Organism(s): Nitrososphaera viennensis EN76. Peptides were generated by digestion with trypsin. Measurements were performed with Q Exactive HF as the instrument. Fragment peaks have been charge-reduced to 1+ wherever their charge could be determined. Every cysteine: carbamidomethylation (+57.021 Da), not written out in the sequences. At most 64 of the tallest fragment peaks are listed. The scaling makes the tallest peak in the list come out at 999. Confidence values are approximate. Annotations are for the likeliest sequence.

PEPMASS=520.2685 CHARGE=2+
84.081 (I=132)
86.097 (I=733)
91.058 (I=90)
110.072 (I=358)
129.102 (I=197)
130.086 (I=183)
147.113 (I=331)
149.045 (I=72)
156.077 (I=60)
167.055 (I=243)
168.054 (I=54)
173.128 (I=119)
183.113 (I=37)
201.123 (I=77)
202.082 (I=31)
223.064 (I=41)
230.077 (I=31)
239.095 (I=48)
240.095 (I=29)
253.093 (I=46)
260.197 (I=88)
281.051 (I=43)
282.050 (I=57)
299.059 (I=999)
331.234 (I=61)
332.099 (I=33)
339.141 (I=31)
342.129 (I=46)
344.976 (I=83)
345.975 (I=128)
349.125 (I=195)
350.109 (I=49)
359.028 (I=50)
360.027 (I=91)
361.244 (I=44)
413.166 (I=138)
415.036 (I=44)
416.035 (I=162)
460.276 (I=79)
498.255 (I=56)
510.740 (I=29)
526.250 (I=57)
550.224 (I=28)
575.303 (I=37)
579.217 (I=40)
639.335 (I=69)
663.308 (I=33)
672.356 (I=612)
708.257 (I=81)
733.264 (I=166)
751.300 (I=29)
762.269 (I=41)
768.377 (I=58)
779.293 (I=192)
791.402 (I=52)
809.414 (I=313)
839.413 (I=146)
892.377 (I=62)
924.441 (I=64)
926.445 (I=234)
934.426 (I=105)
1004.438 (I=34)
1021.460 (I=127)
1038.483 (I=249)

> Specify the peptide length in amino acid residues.
Peptide length = 9 residues.

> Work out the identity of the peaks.
| m/z | ion |
|---|---|
| 86.10 | L/I immonium |
| 147.11 | y1 |
| 926.45 | y8 |
| 129.10 | y1-H2O |
| 130.09 | y1-NH3 |
| 839.41 | y7 |
| 84.08 | K-NH3 immonium |
| 173.13 | a2 |
| 260.20 | y2 |
| 201.12 | b2 |
| 639.34 | y5 |
| 768.38 | y6 |
| 361.24 | y3 |
| 183.11 | b2-H2O |

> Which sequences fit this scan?
ISAEYDTLK
Posterior probability: 99%
Other possibilities: n/a

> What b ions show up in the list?
b2.